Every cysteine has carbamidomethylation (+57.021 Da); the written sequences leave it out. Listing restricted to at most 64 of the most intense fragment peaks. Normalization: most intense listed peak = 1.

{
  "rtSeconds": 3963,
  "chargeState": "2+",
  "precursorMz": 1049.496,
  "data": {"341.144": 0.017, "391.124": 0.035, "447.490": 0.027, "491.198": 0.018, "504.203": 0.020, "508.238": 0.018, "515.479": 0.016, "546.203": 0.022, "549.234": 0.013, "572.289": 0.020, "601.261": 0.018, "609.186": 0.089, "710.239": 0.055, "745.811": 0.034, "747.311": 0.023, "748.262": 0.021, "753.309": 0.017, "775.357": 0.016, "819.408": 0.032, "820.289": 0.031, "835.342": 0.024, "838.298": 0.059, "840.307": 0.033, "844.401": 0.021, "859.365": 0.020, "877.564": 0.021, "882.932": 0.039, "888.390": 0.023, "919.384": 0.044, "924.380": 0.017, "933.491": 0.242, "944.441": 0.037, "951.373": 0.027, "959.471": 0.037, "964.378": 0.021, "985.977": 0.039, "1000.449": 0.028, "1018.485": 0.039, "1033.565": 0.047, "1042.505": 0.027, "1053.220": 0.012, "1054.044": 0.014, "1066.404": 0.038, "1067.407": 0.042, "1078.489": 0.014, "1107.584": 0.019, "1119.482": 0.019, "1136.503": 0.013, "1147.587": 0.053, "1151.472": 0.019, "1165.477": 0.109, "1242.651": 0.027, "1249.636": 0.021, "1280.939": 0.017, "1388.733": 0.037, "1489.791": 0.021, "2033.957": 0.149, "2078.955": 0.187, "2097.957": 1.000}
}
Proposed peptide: M(+15.99)ADAGM(+15.99)TQLDVPNEYLLGK
Probability: 90%
Also possible: n/a
Molecular formula: C89H144N22O32S2 | Theoretical neutral mass: 2096.9758 Da | Matched intensity: 62% | Bonds covered: 7 of 18 | Precursor neutral mass: 2096.977 Da
Fragment assignments: b(4)-64 (341.144), internal DAGM(+15.99) (391.124), internal PNEY (504.203), b(6) (609.186), b(7) (710.239), y(7)-17 (819.408), b(8)-18 (820.289), b(8) (838.298), y(16)(2+) (882.932), y(8) (933.491), b(9) (951.373), b(10) (1066.404), b(10) 13C (1067.407), y(10) (1147.587), b(11) (1165.477), y(11)-18 (1242.651), y(12) (1388.733), y(13) (1489.791), parent (2097.957)

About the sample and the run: The peptides come from proteins digested with trypsin. Spectra were acquired on timsTOF Pro.